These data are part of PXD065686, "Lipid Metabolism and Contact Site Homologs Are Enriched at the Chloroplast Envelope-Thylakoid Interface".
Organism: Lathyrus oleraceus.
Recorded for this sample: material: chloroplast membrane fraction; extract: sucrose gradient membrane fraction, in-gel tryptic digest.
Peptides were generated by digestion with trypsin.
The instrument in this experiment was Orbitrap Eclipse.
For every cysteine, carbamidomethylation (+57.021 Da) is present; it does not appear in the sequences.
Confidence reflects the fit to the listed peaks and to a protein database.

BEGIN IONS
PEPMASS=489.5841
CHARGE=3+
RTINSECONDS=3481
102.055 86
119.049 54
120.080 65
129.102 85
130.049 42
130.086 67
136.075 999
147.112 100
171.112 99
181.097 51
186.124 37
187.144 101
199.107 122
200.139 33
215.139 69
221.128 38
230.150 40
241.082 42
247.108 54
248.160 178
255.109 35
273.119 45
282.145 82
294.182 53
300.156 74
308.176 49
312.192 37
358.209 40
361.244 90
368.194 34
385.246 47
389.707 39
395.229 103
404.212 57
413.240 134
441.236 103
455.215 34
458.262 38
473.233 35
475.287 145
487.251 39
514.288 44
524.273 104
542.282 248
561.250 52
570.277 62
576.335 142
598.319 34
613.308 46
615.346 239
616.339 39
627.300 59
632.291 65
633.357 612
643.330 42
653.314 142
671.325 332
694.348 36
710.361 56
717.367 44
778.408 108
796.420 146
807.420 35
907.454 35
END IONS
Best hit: TPTLEEYGTNLTK
Chance of being right: 0.99
Mods: none; Theoretical neutral mass: 1465.7300 Da; Error: +0.3 ppm; Intensity explained: 83%; Bond coverage: 11 of 12; Neutral mass: 1465.730 Da; Residues the ladder does not order: T1-P2
Peak assignments:
ion	m/z
Imm-E	102.06
y1-18	129.10
y1-17	130.09
Imm-Y	136.08
y1	147.11
a2	171.11
b2-18	181.10
internal TL-28	187.14
b2	199.11
internal TL	215.14
y2-18	230.15
y2	248.16
internal GTN-18	255.11
internal GTN	273.12
b3-18	282.15
internal PTL-18	294.18
b3	300.16
y6-18(2+)	308.18
internal PTL	312.19
y3	361.24
a4	385.25
y7-18(2+)	389.71
b4-18	395.23
b4	413.24
internal PTLE	441.24
y4-17	458.26
y4	475.29
a5	514.29
b5-18	524.27
b5	542.28
internal PTLEE	570.28
y5	576.34
y6-18	615.35
y6	633.36
a6	643.33
b6-18	653.31
b6	671.33
y7-18	778.41
y7	796.42
y8-18	907.45